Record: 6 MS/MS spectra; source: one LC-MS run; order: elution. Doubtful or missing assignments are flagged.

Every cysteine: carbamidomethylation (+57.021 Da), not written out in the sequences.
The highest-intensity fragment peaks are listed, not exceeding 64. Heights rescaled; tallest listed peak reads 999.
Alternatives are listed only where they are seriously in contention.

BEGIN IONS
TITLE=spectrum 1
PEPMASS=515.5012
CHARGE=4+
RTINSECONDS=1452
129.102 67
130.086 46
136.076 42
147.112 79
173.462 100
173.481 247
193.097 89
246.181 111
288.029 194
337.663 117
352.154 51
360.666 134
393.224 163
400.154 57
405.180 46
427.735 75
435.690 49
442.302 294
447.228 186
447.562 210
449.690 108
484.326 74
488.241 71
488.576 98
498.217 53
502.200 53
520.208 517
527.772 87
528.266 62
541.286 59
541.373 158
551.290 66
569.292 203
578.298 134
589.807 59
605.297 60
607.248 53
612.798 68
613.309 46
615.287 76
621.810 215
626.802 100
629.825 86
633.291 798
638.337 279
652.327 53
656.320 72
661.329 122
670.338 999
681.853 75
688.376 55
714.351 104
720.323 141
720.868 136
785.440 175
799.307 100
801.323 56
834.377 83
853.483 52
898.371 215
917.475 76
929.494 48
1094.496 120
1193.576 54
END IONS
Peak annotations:
y1+ +K	147.112
y2+ +V	246.181
y4+ +PV	442.302
y5+ +V	541.373
y8+ +NM[+15.9949]D	917.475
y9++ +H	527.772
y10++ +T	578.298
y11++ +S	621.810
y12++ +P	670.338
y12+++	447.228
b3+ +KM[+15.9949]E	405.180
b4+ +D	520.208
b5+ +L	633.291
b6+ +S	720.323
b6++	360.666
y1-H2O+	129.102
y1-NH3+	130.086
y8-CH4SO+	853.483
y10-H2O++	569.292
y12-CH4SO++	638.337
y12-H2O++	661.329
b4-H2O+	502.200
b5-H2O+	615.287
b6-NH3++	352.154
a5+	605.297
y12+++ M+1	447.562
Shortlist:
- KM[+15.9949]EDLSPSTHNM[+15.9949]DVPVVK [secure]
Order not shown by the fragments: K1-E3, N11-D13, P15-V16

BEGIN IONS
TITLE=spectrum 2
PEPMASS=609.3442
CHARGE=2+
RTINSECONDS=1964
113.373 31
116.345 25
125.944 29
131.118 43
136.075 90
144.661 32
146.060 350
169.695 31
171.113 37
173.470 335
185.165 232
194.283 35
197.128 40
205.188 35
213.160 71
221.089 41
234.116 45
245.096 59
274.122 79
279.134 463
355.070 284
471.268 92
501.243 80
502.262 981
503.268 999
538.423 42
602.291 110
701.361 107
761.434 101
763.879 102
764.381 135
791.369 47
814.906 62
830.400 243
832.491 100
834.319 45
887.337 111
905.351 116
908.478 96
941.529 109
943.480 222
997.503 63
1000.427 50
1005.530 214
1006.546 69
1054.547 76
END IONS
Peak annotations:
y8+	908.478
y9+ +P	1005.530
y9++	503.268
b2+ +VL	213.160
y9-CH4SO+	941.529
y9-CH4SO++	471.268
a2+	185.165
Shortlist:
- VLPM[+15.9949]ETVLATK [uncertain]

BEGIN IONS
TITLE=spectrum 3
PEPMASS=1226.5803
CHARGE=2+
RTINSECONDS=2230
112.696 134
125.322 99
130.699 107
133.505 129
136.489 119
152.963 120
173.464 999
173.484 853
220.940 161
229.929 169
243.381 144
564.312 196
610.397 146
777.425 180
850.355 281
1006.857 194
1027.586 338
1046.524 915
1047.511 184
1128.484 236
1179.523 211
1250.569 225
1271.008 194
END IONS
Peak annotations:
y5+	564.312
y7+ +NV	777.425
y10+ +PGD	1046.524
b7+	850.355
b10+ +SLE	1179.523
b11+ +A	1250.569
Shortlist:
- SVEMHHESLEAGVPGDNVGFNVK [probable]
Order not shown by the fragments: S1-E7, S8-E10, G12-V13, P14-D16, N17-V18, G19-K23

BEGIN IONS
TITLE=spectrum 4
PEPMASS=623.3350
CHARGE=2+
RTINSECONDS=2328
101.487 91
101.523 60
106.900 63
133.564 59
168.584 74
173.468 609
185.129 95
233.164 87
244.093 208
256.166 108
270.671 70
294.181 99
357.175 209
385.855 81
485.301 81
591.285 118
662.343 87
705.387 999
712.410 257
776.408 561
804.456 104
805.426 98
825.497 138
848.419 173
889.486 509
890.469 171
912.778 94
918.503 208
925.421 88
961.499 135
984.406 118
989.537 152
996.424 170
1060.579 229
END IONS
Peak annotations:
y7+	776.408
y8+ +I	889.486
b3+ +DAG	244.093
b4+ +L	357.175
y7-CH4SO+	712.410
y8-CH4SO+	825.497
Shortlist:
- DAGLIAGM[+15.9949]NVLR [probable]
Order not shown by the fragments: D1-G3, A6-R12

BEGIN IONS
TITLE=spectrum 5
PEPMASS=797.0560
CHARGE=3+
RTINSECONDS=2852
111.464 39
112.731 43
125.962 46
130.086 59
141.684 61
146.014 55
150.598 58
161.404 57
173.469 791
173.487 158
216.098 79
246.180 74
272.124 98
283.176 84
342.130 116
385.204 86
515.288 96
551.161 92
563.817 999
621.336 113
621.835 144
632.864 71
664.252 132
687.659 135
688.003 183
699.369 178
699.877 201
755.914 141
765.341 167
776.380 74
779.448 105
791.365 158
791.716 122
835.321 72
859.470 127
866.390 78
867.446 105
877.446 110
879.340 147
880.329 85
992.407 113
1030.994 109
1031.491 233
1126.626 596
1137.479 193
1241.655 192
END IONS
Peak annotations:
y7+	859.470
y9++ +GL	515.288
y10+ +P	1126.626
y10++	563.817
y11+ +D	1241.655
y11++	621.336
y13++ +GV	699.369
y14++ +I	755.914
y16++ +NE	877.446
y18++ +CM[+15.9949]	1030.994
b3+ +AGS	216.098
b8+	879.340
b9+ +I	992.407
y1-NH3+	130.086
p-NH3+++	791.365
int(GVD)	272.124
int(CM[+15.9949]NE)	551.161
y11++ M+1	621.835
y13++ M+1	699.877
y18++ M+1	1031.491
Shortlist:
- AGSICM[+15.9949]NEIGVDPGLDHLYAIK [probable]
Order not shown by the fragments: A1-S3, C5-M6, N7-E8, G10-V11, G14-L15, D16-K22

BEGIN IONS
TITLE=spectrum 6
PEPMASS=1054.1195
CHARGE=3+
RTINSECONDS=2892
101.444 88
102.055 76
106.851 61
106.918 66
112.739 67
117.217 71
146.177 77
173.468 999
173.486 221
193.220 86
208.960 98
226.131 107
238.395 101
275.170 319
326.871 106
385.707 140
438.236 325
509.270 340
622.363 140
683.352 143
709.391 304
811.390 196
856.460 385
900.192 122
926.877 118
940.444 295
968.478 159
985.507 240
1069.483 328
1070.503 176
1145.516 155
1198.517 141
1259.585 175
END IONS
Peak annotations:
y3+ +GAK	275.170
y4+ +Y	438.236
y5+ +A	509.270
y6+ +L	622.363
y7+ +S	709.391
y8+ +F	856.460
y9+ +E	985.507
y10+ +C	1145.516
y11+ +N	1259.585
b9+	811.390
b10+ +E	940.444
b11+ +E	1069.483
b12+ +E	1198.517
y9-NH3+	968.478
imm(E)	102.055
Shortlist:
- IPGGASQAEEEEEGEDLCNCEFSLAYGAK [probable]
Order not shown by the fragments: I1-E9, E13-C18, G27-K29

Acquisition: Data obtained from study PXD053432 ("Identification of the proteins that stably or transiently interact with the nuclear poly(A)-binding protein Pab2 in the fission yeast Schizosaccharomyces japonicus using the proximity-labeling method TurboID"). The sample derives from Schizosaccharomyces japonicus. The study asks which proteins stably or transiently associate with the nuclear poly(A)-binding protein Pab2 in fission yeast Schizosaccharomyces japonicus, as part of work on Pab2's role in centromeric heterochromatin. Biotinylated proteins from a strain expressing Pab2-TurboID were compared with those from the untagged parental strain. The sample: material: vegetative cells; genotype: parental strain (untagged); treatment: no bait (parental control); extract: streptavidin enrichment of biotinylated proteins. Digestion: trypsin. Spectra were recorded on Orbitrap Fusion using HCD fragmentation.